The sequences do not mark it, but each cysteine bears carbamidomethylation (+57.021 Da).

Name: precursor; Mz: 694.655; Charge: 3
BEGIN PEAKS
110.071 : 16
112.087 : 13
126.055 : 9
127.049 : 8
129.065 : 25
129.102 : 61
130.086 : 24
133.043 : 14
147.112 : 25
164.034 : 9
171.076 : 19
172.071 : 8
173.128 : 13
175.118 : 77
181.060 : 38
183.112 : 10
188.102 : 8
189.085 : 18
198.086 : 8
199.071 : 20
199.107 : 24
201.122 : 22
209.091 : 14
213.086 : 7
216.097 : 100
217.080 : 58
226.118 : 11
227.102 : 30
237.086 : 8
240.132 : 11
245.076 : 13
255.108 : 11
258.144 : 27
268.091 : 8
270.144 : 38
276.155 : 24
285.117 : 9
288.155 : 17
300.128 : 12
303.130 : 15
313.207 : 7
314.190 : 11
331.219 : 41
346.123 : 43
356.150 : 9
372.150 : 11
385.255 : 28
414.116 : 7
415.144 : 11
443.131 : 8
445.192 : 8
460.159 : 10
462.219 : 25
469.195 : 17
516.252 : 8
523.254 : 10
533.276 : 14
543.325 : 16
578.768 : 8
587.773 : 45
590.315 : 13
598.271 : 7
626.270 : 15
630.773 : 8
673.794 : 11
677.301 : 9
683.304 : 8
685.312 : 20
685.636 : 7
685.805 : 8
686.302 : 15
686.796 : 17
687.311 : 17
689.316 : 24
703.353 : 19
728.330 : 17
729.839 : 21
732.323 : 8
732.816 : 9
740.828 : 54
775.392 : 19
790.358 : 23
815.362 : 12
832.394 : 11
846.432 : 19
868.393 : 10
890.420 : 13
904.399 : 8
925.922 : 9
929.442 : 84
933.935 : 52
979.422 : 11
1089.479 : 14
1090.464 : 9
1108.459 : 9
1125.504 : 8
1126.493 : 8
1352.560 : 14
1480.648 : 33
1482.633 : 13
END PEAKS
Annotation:
  147.112 y1
  276.155 y2
  462.219 y4
  590.315 y5
  775.392 y7
  846.432 y8
  1125.504 y10
  1480.648 y13
  740.828 y13²⁺
  790.358 y14²⁺
  890.420 y16²⁺
  933.935 y17²⁺
  216.097 b2
  303.130 b3
  129.102 y1-H2O
  130.086 y1-NH3
  258.144 y2-H2O
  445.192 y4-NH3
  198.086 b2-H2O
  199.071 b2-NH3
  285.117 b3-H2O
  372.150 b4-H2O
  1090.464 b10-H2O
  188.102 a2
  270.144 SSI-H2O internal
  288.155 SSI internal
Rank 1: SQSSIVPEEEQAANKGEEK and a sodium ion in place of a proton (+21.982 Da), position not fixed by the fragments
Probability: 90%
Runners-up: none close
Measured neutral mass: 2080.943 Da

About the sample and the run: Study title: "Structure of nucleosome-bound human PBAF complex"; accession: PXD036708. The analysed material came from Homo sapiens. Cleaved with trypsin. Acquisition details: instrument Q Exactive, fragmentation HCD.